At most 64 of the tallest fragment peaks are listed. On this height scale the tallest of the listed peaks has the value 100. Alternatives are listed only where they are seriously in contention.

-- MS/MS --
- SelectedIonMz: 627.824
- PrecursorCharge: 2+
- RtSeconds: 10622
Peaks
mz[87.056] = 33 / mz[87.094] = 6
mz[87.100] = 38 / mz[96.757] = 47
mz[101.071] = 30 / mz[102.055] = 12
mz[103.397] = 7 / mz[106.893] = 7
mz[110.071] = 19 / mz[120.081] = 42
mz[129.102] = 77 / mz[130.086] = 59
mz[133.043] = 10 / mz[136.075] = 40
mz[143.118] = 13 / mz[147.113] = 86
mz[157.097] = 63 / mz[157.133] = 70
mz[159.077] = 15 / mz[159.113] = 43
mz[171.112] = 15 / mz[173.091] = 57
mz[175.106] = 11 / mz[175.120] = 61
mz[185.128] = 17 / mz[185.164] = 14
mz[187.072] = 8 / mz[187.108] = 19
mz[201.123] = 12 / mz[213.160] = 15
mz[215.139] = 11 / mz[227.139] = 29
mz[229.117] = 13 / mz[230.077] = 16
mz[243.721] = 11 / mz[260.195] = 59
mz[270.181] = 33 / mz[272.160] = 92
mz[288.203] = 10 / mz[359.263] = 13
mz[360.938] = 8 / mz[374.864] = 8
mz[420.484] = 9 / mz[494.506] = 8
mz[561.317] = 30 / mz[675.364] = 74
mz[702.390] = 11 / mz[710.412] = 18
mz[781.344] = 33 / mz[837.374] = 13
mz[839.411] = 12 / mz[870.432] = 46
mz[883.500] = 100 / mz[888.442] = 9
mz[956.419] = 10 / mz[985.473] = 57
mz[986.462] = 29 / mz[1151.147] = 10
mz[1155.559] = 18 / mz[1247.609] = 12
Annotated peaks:
ion	m/z
y1 +K	147.113
y2 +L	260.195
y3 +V	359.263
y6 +STY	710.412
y7 +C[Carbamidomethyl]	870.432
y8 +D	985.473
y10 +GL	1155.559
b2 +VG	157.097
b3 +L	270.181
y1-NH3	130.086
a2	129.102
imm(C(cam))	133.043
imm(Y)	136.075
Top candidate: VGLDC[Carbamidomethyl]STYVLK
Confidence: 0.99
Chemical formula: C55H91N13O18S | Intensity explained: 33% | Cleavages seen: 8 of 10 | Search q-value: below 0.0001 | Source protein: Septin (TRIADDRAFT_63948, B3RY64) | Residues: 79-89 | Neutral mass: 1253.633 Da | Order not fixed by the main ion series: S6-Y8

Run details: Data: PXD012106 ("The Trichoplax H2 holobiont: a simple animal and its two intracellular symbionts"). The sample was obtained from Trichoplax sp. H2. Conditions of this sample: material: whole animals. Proteins were cut into peptides with trypsin. Spectra from Q Exactive, fragmentation method HCD.